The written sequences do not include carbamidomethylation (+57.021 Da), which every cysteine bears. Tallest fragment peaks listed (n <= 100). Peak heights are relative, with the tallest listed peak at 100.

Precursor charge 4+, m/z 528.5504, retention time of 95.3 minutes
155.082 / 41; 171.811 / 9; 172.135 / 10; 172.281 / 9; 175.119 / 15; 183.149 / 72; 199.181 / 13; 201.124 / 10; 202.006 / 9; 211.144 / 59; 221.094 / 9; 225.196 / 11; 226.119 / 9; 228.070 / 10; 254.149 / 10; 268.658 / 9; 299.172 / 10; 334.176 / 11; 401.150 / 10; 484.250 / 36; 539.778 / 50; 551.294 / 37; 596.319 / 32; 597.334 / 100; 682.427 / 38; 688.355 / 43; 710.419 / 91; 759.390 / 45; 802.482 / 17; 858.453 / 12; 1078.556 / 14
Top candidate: TRPELLPLIGYVAHSAAFR
Estimated probability: 99%
Theoretical neutral mass: 2110.1687 Da
Precursor mass error: +1.8 ppm
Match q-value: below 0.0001
Protein match: Non-ribosomal peptide synthetase/polyketide synthase (MXAN_3779, Q1D5W2)
Precursor neutral mass: 2110.172 Da
Order taken from the database: T1-E4, P7-L8, G10-Y11, S15-F18
What each peak is: y1 (175.119); internal LP-CO (183.149); internal LP (211.144); internal GY (221.094); b5^2 (299.172); internal IGY (334.176); b4 (484.250); y10^2 (539.778); y5 (551.294); y11^2 (596.319); b5 (597.334); a6 (682.427); y6 (688.355); b6 (710.419); y7 (759.390); y8 (858.453); y10 (1078.556)

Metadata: Sample organism: Myxococcus xanthus DK 1622. Sample conditions: strain: DK1622 derivative. The proteins were cleaved with trypsin. MS/MS acquired on Q Exactive.